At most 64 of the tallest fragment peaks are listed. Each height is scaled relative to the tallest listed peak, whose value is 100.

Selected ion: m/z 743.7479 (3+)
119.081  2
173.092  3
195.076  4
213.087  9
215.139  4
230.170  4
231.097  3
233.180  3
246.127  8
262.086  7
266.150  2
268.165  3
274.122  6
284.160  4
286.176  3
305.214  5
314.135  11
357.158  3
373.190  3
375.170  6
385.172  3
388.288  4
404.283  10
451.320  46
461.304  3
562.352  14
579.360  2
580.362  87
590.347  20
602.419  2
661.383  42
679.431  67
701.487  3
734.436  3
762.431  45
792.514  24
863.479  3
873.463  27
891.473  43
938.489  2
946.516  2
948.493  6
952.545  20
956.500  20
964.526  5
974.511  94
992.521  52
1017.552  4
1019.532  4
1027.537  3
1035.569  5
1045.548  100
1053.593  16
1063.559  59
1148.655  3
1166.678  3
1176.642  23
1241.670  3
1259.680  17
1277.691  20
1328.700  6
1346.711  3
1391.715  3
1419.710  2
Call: (+304.21)-VGEATETALTC(+57.02)LVEK(+304.21) (99%)
Mods: a TMTpro tag on the N-terminus, carbamidomethylation on C11 and a TMTpro tag on K15
Formula: C84[13C]14H167N19[15N]4O32S
Theoretical neutral mass: 2228.2219 Da
Precursor mass error: -0.0 ppm
Explained intensity: 90%
Precursor neutral mass: 2228.222 Da
Explained peaks: {"451.320": "y1", "580.362": "y2", "679.431": "y3", "792.514": "y4", "952.545": "y5", "1053.593": "y6", "1166.678": "y7", "404.283": "b1", "461.304": "b2", "590.347": "b3", "661.383": "b4", "762.431": "b5", "891.473": "b6", "992.521": "b7", "1063.559": "b8", "1176.642": "b9", "1277.691": "b10", "873.463": "b6-H2O", "974.511": "b7-H2O", "1045.548": "b8-H2O", "1259.680": "b10-H2O", "1419.710": "b11-H2O", "562.352": "a3", "734.436": "a5", "863.479": "a6", "964.526": "a7", "1035.569": "a8", "1148.655": "a9", "173.092": "internal AT", "213.087": "internal TE-H2O", "215.139": "internal LT", "231.097": "internal TE", "246.127": "internal C(+57.02)L-CO", "262.086": "internal TC(+57.02)", "268.165": "internal TAL-H2O", "274.122": "internal C(+57.02)L", "286.176": "internal TAL", "357.158": "internal LTC(+57.02)-H2O", "373.190": "internal C(+57.02)LV", "375.170": "internal LTC(+57.02)", "305.214": "whole tag"}

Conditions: In terms of species, the sample is from Rattus norvegicus. The sample: material: hippocampus; time: aged (70 weeks old at start); tmt mix: ethanol gavage and water gavage rats; fraction: 24. The sample was digested using trypsin. MS used: Q Exactive HF.